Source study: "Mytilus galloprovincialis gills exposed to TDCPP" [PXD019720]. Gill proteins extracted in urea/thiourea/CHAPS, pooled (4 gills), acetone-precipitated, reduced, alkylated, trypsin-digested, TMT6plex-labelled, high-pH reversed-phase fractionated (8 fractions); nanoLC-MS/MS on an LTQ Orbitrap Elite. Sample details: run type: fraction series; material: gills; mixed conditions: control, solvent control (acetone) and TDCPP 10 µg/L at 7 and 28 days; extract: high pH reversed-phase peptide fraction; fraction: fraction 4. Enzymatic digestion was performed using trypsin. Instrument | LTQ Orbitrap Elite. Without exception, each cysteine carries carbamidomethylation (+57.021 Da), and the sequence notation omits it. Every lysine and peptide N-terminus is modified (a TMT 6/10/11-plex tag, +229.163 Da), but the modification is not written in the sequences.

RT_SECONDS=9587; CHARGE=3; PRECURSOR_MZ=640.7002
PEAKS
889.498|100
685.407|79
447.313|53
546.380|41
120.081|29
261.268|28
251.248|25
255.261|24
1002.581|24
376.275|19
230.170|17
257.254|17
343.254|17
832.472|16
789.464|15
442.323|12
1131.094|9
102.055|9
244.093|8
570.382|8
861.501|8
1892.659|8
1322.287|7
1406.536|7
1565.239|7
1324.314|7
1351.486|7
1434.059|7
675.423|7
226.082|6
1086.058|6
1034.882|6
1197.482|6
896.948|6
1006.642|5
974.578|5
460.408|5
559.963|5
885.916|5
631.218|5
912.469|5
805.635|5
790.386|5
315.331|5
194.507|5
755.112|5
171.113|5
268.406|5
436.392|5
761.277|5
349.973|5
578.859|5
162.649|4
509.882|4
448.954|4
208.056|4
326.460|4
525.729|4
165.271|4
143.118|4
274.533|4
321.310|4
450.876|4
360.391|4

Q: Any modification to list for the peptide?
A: No, there is none to report.

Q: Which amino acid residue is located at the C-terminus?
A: K (lysine).

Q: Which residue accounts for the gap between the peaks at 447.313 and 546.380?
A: Observed 99.067, residue mass 99.068, matched to valine (V).

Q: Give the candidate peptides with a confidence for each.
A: LVQDFGLENEVAK
ID confidence: very high, 99%

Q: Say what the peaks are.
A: 889.498 = b6, 685.407 = b4, 447.313 = y2, 546.380 = y3, 120.081 = imm. F, 1002.581 = b7, 376.275 = y1, 230.170 = tag ion, 343.254 = b1, 832.472 = b5, 789.464 = y5, 442.323 = b2, 102.055 = imm. E, 244.093 = QD internal, 570.382 = b3, 861.501 = a6, 675.423 = y4, 171.113 = GL internal, 143.118 = GL-CO internal

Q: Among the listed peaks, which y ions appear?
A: y1, y2, y3, y4 and y5.